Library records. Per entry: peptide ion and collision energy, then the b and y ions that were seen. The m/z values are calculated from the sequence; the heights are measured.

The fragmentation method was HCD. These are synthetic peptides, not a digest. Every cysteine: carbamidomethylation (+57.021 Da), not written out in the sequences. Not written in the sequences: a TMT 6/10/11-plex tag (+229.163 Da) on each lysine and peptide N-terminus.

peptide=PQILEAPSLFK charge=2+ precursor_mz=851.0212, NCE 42
327.223 / 40 b1, 376.276 / 659 y1, 455.282 / 999 b2, 523.344 / 350 y2, 568.366 / 500 b3
636.428 / 100 y3, 681.450 / 320 b4, 723.460 / 50 y4, 810.492 / 470 b5, 820.513 / 360 y5
881.529 / 200 b6, 891.550 / 140 y6, 1020.593 / 60 y7, 1065.614 / 30 b8, 1133.677 / 40 y8
1178.698 / 10 b9

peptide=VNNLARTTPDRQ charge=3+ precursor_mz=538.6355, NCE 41
147.076 / 110 y1, 258.132 / 30 y4^2+, 303.178 / 420 y2, 329.239 / 180 b1, 418.204 / 30 y3
437.230 / 10 y7^2+, 443.282 / 390 b2, 449.277 / 120 b6^2+, 499.801 / 40 b7^2+, 515.257 / 260 y4
550.325 / 170 b8^2+, 557.324 / 999 b3, 586.313 / 30 y10^2+, 598.851 / 30 b9^2+, 616.305 / 130 y5
643.334 / 130 y11^2+, 656.365 / 719 b10^2+, 670.409 / 270 b4, 717.353 / 250 y6, 741.446 / 150 b5
1171.618 / 20 y10

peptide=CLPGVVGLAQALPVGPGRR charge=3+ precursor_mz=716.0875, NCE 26
175.119 / 666 y1, 369.722 / 666 y7^2+, 390.201 / 333 b1, 503.285 / 666 b2, 657.359 / 333 b4
738.437 / 999 y7, 756.428 / 666 b5, 822.489 / 999 y17^2+, 855.496 / 333 b6, 879.031 / 333 y18^2+
912.517 / 999 b7, 986.572 / 333 b18^2+, 1025.602 / 333 b8, 1096.639 / 333 b9

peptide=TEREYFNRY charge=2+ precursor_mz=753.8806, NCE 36
331.218 / 264 b1, 338.182 / 94 y2, 460.260 / 339 b2, 524.254 / 415 y7^2+, 528.272 / 132 b6^2+
585.293 / 415 b7^2+, 599.294 / 358 y4, 616.362 / 170 b3, 663.344 / 999 b8^2+, 762.357 / 452 y5
1047.501 / 113 y7, 1055.536 / 226 b6, 1169.579 / 659 b7

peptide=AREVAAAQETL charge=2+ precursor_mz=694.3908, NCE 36
132.102 / 150 y1, 233.150 / 340 y2, 301.207 / 20 b1, 362.192 / 10 y3, 378.732 / 90 b5^2+
414.250 / 210 b6^2+, 449.769 / 280 b7^2+, 457.308 / 30 b2, 490.251 / 10 y4, 513.798 / 919 b8^2+
578.320 / 999 b9^2+, 586.351 / 40 b3, 628.843 / 270 b10^2+, 756.457 / 110 b5, 827.494 / 160 b6
898.531 / 300 b7, 1026.589 / 170 b8, 1155.632 / 110 b9

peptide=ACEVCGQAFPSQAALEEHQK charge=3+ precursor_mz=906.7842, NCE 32
301.207 / 91 b1, 321.200 / 136 y3^2+, 376.276 / 318 y1, 385.722 / 91 y4^2+, 461.238 / 45 b2
504.334 / 318 y2, 506.785 / 91 y6^2+, 542.303 / 136 y7^2+, 577.822 / 45 y8^2+, 590.281 / 136 b3
641.393 / 363 y3, 689.349 / 409 b4, 733.894 / 500 y11^2+, 770.436 / 227 y4, 807.428 / 136 y12^2+
842.946 / 45 y13^2+, 849.380 / 182 b5, 899.478 / 227 y5, 906.976 / 999 y14^2+, 1012.562 / 227 y6
1034.460 / 227 b7, 1083.600 / 182 y7, 1105.497 / 454 b8, 1154.637 / 136 y8, 1252.565 / 545 b9
1466.780 / 182 y11

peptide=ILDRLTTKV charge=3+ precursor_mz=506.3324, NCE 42
118.086 / 70 y1, 343.254 / 809 b1, 364.237 / 440 b4^2+, 420.779 / 20 b5^2+, 456.338 / 490 b2
471.303 / 40 b6^2+, 473.816 / 719 y6^2+, 475.344 / 599 y2, 521.827 / 40 b7^2+, 531.329 / 100 y7^2+
571.365 / 999 b3, 576.392 / 679 y3, 587.871 / 270 y8^2+, 677.440 / 649 y4, 727.466 / 30 b4
790.524 / 290 y5, 1042.646 / 40 b7

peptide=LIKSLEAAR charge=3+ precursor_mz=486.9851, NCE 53
175.119 / 999 y1, 246.156 / 110 y2, 317.193 / 370 y3, 343.254 / 659 b1, 407.302 / 240 b3^2+
446.236 / 80 y4, 450.818 / 300 b4^2+, 456.338 / 250 b2, 502.309 / 10 y7^2+, 507.360 / 80 b5^2+
559.320 / 60 y5, 571.881 / 50 b6^2+, 646.352 / 90 y6, 813.596 / 10 b3

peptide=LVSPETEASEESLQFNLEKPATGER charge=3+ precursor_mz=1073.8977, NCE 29
175.119 / 333 y1, 343.254 / 833 b1, 442.323 / 833 b2, 494.293 / 500 y7^2+, 529.355 / 666 b3
630.321 / 999 y6, 745.912 / 166 y11^2+, 755.450 / 333 b5, 909.999 / 166 y14^2+, 985.540 / 333 b7
987.578 / 333 y7, 1056.578 / 333 b8, 1116.621 / 166 y8, 1295.686 / 166 b19^2+, 1343.748 / 166 y10
1346.169 / 333 y22^2+, 1389.685 / 166 y23^2+, 1401.695 / 166 b11, 1490.816 / 333 y11, 1618.875 / 166 y12

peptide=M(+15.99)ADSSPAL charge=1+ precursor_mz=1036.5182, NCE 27
300.192 / 90 y3, 377.206 / 210 b1, 387.224 / 20 y4, 448.243 / 130 b2, 563.270 / 549 b3
650.302 / 270 b4, 660.320 / 30 y7, 737.334 / 999 b5, 834.386 / 20 b6, 905.424 / 430 b7